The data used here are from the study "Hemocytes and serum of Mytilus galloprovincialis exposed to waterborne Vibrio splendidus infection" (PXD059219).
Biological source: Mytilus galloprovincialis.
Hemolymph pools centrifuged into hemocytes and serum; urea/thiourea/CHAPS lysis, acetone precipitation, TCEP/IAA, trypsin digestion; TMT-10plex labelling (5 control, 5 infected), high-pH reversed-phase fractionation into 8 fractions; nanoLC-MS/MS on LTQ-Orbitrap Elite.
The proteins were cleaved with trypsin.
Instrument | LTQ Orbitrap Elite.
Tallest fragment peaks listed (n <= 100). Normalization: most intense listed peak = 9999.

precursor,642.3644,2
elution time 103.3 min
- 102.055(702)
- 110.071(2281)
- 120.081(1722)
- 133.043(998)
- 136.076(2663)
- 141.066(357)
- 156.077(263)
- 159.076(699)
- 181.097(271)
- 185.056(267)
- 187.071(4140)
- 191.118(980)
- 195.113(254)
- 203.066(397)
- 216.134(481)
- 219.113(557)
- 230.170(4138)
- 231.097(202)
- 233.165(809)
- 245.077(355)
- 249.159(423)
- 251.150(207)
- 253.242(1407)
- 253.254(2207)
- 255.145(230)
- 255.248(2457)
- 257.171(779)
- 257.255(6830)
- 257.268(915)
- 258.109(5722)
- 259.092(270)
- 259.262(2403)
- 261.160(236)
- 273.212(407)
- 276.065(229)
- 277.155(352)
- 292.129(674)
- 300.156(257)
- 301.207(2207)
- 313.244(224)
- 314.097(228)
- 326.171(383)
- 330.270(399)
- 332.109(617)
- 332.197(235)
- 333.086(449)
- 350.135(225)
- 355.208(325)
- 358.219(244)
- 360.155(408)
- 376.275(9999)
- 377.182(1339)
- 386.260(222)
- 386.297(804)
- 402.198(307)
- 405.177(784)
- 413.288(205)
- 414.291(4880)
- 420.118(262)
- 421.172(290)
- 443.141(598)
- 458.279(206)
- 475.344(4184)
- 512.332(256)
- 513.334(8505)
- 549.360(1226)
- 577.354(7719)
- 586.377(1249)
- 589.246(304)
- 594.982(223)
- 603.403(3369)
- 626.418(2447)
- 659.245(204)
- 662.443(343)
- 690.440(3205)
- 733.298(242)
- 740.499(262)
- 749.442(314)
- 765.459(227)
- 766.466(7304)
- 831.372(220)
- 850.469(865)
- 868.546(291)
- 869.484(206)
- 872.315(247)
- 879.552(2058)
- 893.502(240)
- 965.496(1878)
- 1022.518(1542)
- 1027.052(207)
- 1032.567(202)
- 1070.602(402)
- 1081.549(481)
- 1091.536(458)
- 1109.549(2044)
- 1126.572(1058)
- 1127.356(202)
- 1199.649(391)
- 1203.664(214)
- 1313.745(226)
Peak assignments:
E immonium 102.055
F immonium 120.081
Y immonium 136.076
a2+ 159.076
b2+ 187.071
tag ion 230.170
b3+ 258.109
internal-AFI 332.197
y1+ 376.275
a4+ 377.182
b4+ 405.177
y2+ 475.344
y3-NH3+ 586.377
y3+ 603.403
y4-NH3+ 749.442
y4+ 766.466
y5+ 879.552
Best match: GEAFIYQVK(+229.16) (confident)
Elemental formula: C58[13C]4H95N12[15N]O16 | Error: +1.4 ppm | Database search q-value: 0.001 | Neutral mass: 1282.714 Da | Order not fixed by the main ion series: G1-E2